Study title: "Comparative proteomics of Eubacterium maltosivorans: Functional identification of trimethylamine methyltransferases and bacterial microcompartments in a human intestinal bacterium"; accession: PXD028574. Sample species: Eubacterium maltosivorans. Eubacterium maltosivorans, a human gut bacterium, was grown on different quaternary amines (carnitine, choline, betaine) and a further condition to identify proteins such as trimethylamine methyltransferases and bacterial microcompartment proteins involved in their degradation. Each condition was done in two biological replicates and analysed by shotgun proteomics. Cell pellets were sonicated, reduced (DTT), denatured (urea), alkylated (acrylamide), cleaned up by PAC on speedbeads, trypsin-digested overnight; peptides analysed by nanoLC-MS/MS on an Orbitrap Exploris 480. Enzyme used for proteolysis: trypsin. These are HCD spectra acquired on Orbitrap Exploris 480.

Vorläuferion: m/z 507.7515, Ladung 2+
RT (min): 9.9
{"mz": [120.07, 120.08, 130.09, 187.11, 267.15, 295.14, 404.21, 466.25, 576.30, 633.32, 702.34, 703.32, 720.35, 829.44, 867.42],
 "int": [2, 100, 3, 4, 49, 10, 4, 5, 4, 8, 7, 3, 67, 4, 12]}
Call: FFSGTAQEK 90%
PTMs: none | Formula: C46H67N11O15 | Calculated monoisotopic mass: 1013.4818 Da | Share of listed intensity explained: 95% | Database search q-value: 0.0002 | From protein: LD-carboxypeptidase (CPZ25_012765, A0A4P9C9D2) | Residues: 52-60 | Stretches of unproven order: T5-A6, Q7-K9
Marked peaks: 120.08 imm F | 720.35 y7 | 267.15 a2 | 867.42 y8 | 295.14 b2 | 633.32 y6 | 702.34 y7-18 | 404.21 y3 | 576.30 y5 | 130.09 y1-17 | 703.32 y7-17